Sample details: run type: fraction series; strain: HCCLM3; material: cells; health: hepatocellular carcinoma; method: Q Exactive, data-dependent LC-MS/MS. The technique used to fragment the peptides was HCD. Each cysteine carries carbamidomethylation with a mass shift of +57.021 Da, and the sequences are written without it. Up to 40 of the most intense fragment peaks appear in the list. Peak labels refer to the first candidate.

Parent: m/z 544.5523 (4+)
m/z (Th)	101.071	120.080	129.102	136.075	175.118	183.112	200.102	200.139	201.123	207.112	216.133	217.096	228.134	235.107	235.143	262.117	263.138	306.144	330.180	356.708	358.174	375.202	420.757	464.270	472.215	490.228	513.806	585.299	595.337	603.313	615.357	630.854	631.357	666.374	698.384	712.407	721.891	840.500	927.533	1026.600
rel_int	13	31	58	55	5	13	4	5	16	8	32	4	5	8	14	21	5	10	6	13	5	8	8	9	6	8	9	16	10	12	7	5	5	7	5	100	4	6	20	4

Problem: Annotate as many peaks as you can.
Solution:
y1 +R	175.118
y6	615.357
y7 +P	712.407
y7++	356.708
y8 +K	840.500
y8++	420.757
y9 +S	927.533
y9++	464.270
y10 +V	1026.600
y10++	513.806
y11++ +Y	595.337
y12++ +A	630.854
y13++ +A	666.374
b4	490.228
b5 +I	603.313
y14-NH3++	721.891
b3-H2O	358.174
b4-H2O	472.215
b5-H2O	585.299
b6-H2O	698.384
a2	201.123
int. QA	200.102
int. NI-CO	200.139
int. AY-CO	207.112
int. SK	216.133
int. NI	228.134
int. AY	235.107
int. YV-CO	235.143
int. FN	262.117
int. YV	263.138
int. AAY	306.144
int. FNI	375.202
immonium Q	101.071
immonium F	120.080
immonium Y	136.075
y12++ isotope	631.357

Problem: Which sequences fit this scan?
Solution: EVFNILQAAYVSKPGAQLAR
Confidence in the match: confident, 99%

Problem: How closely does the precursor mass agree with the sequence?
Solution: Calculated m/z 544.5535 implies an error of -2.2 ppm.

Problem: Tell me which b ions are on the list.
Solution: b4 and b5.

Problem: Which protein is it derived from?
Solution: Hepatocyte growth factor receptor (MET, P08581), residues 312 to 331.

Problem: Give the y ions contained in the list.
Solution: y1, y6, y7, y8, y9, y10, y11, y12 and y13.